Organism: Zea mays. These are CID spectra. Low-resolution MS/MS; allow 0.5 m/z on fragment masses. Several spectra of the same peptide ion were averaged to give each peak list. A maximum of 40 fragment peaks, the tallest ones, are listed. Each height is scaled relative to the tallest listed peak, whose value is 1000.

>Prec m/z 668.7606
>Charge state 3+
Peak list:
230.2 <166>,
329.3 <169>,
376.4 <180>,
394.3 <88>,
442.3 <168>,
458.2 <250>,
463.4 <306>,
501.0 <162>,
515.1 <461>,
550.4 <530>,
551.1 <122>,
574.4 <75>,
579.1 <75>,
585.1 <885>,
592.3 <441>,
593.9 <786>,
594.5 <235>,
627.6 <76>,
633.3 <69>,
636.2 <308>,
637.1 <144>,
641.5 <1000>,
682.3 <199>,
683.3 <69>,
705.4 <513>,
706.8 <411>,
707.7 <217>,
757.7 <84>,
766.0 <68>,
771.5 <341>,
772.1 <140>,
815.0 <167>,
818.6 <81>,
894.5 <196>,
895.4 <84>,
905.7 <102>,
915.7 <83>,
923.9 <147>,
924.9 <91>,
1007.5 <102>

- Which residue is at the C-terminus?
  K (lysine).

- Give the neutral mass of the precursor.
  That works out to 2003.260 Da: (m/z − 1.00728) × 3.

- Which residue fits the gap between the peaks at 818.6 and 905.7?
  The gap equals 87.1 and corresponds to serine (S), which has a residue mass of 87.0.

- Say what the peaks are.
  376.4: y1 +K[+229.1629], 463.4: y2 +S, 592.3: y3 +E, 705.4: y4 +L, 818.6: y5 +I, 905.7: y6 +S, 394.3: b3²⁺ +[+229.1629]-K[+229.1629]LS, 915.7: b5 +AG, 458.2: b5²⁺, 515.1: b6²⁺ +I, 550.4: b7²⁺ +A, 593.9: b8²⁺ +S, 706.8: b10²⁺ +IL, 771.5: b11²⁺ +E, 815.0: b12²⁺ +S, 585.1: b8-H2O²⁺, 641.5: b9-H2O²⁺

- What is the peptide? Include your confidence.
  1) [+229.1629]-K[+229.1629]LSAGIASILESK[+229.1629], probability 99%

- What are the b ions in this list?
  b3, b5, b6, b7, b8, b10, b11 and b12.

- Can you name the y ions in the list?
  y1, y2, y3, y4, y5 and y6.